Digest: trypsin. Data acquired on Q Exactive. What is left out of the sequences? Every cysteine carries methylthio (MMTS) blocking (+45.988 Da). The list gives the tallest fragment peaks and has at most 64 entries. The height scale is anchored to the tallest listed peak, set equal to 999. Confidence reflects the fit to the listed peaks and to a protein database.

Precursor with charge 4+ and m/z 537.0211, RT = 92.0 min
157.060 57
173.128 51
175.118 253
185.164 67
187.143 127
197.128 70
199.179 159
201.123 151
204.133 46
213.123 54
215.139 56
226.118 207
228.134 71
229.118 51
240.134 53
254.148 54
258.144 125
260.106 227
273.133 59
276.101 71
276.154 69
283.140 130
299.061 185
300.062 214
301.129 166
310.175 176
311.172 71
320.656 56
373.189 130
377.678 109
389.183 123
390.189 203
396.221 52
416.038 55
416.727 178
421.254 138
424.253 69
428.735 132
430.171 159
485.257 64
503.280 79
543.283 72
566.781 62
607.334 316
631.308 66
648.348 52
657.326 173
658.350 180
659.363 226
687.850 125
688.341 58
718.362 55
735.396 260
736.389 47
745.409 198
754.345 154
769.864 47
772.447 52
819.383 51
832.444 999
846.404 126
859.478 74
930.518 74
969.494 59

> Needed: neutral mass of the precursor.
Subtract 1.00728 from the m/z and multiply the result by 4: 2144.055 Da.

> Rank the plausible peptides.
KREENNLEYHPQWFVR, probability 0.99

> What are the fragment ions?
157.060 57 unassigned
173.128 51 unassigned
175.118 253 y1
185.164 67 unassigned
187.143 127 unassigned
197.128 70 unassigned
199.179 159 unassigned
201.123 151 unassigned
204.133 46 unassigned
213.123 54 unassigned
215.139 56 unassigned
226.118 207 unassigned
228.134 71 unassigned
229.118 51 unassigned
240.134 53 unassigned
254.148 54 unassigned
258.144 125 unassigned
260.106 227 unassigned
273.133 59 unassigned
276.101 71 unassigned
276.154 69 unassigned
283.140 130 unassigned
299.061 185 unassigned
300.062 214 unassigned
301.129 166 unassigned
310.175 176 unassigned
311.172 71 unassigned
320.656 56 b5-NH3++
373.189 130 unassigned
377.678 109 b6-NH3++
389.183 123 unassigned
390.189 203 unassigned
396.221 52 unassigned
416.038 55 unassigned
416.727 178 y6++
421.254 138 y3
424.253 69 unassigned
428.735 132 unassigned
430.171 159 internal EYH
485.257 64 y7++
503.280 79 unassigned
543.283 72 b4
566.781 62 y8++
607.334 316 y4
631.308 66 y9++
648.348 52 unassigned
657.326 173 b5
658.350 180 unassigned
659.363 226 unassigned
687.850 125 y10++
688.341 58 unassigned
718.362 55 y5-NH3
735.396 260 y5
736.389 47 unassigned
745.409 198 unassigned
754.345 154 b6-NH3
769.864 47 b12++
772.447 52 unassigned
819.383 51 unassigned
832.444 999 y6
846.404 126 unassigned
859.478 74 unassigned
930.518 74 unassigned
969.494 59 y7

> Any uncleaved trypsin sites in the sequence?
After K1 and R2; 2 in total.